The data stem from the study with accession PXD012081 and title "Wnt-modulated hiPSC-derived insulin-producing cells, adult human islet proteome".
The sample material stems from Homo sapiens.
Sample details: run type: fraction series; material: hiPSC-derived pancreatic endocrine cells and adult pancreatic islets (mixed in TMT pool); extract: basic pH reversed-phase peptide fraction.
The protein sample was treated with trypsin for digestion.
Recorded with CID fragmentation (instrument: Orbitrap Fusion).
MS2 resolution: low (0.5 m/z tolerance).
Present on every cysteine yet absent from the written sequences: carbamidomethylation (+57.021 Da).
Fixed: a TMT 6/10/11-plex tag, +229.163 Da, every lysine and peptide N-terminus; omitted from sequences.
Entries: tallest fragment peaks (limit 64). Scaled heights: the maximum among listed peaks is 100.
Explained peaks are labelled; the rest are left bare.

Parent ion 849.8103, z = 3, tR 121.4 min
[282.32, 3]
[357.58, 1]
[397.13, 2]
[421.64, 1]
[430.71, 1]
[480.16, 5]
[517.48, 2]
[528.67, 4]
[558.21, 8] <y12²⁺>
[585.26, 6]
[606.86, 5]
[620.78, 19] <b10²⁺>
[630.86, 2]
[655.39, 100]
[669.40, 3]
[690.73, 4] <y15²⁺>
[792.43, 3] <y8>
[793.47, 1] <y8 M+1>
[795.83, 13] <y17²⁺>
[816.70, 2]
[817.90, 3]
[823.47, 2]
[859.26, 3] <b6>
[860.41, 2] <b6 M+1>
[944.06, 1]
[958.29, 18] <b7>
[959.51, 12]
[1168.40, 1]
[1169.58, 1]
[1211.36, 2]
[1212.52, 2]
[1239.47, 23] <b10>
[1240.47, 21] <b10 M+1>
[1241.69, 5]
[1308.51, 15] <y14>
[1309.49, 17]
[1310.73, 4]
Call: EGTLTQVPLAPPPPGAPPSPAPAR
Confidence: highly likely, 90%
Next best: none in contention
Modified residues: only the fixed ones | Elemental formula: C113[13C]4H188N29[15N]O33 | Error: +1.2 ppm | Matched intensity: 41% | Backbone bonds with an ion: 6 of 23 | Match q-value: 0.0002 | Protein match: Protein PRRC2A (PRRC2A, P48634) | Residues: 1129-1152 | Organism: Homo sapiens | Stretches of unproven order: E1-Q6, P8-L9, P13-A16, P17-R24